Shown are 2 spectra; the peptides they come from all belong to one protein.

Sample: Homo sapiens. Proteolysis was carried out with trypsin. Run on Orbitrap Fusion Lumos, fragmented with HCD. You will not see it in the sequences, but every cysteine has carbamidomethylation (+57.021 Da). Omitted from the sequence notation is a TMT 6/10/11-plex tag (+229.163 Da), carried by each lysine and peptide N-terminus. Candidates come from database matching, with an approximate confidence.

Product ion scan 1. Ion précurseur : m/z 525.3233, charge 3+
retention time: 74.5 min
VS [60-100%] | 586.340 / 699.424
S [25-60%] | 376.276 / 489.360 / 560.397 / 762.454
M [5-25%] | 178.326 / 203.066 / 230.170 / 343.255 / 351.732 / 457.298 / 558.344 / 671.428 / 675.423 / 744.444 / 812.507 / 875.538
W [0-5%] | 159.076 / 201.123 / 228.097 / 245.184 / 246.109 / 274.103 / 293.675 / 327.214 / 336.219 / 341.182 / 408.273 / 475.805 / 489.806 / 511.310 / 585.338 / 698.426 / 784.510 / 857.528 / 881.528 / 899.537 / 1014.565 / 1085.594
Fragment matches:
- 376.28: y1
- 489.36: y2
- 245.18: y2++
- 560.40: y3
- 675.42: y4
- 762.45: y5
- 875.54: y6
- 343.26: b1
- 457.30: b2
- 586.34: b3
- 699.42: b4
- 812.51: b5
- 899.54: b6
- 1014.57: b7
- 1085.59: b8
- 744.44: y5-H2O
- 857.53: y6-H2O
- 881.53: b6-H2O
- 558.34: a3
- 671.43: a4
- 784.51: a5
- 201.12: int LS
- 203.07: int SN(+0.98)
- 274.10: int SN(+0.98)A
- 230.17: cleaved tag
Top hit: INEILSN(+0.98)ALK
Confidence: secure

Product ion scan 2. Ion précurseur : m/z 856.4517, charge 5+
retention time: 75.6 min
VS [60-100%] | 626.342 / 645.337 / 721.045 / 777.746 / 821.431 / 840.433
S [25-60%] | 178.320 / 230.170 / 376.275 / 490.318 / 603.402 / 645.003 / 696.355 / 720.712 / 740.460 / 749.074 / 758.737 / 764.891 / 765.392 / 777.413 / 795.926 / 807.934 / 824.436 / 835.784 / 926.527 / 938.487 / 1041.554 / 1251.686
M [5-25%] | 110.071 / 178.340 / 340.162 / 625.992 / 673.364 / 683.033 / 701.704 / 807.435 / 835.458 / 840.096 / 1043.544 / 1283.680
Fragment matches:
- 376.28: y1
- 490.32: y2
- 603.40: y3
- 740.46: y4
- 926.53: y6
- 1041.55: y7
- 1251.69: y9
- 626.34: y9++
- 795.93: y13++
- 824.44: y14++
- 696.36: b4
- 764.89: b11++
- 821.43: b12++
- 938.49: b14++
- 625.99: b14+++
- 645.00: b15+++
- 701.70: b17+++
- 720.71: b18+++
- 777.41: b20+++
- 840.10: b22+++
- 1043.54: b17-NH3++
- 340.16: int PGGQ
- 110.07: immonium H
- 230.17: cleaved tag
- 645.34: b15+++ iso1
- 721.05: b18+++ iso1
- 765.39: b11++ iso1
- 777.75: b20+++ iso1
- 840.43: b22+++ iso1
Top hit: GDFFPPERPQQLPHGLGGIGMGLGPGGQPIDAN(+0.98)HLNK
Confidence: secure

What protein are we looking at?
Heterogeneous nuclear ribonucleoprotein M (HNRNPM, P52272).

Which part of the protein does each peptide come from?
GDFFPPERPQQLPHGLGGIGMGLGPGGQPIDANHLNK (286-322), INEILSNALK (372-381).

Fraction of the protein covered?
47 of 730 residues; coverage 6%.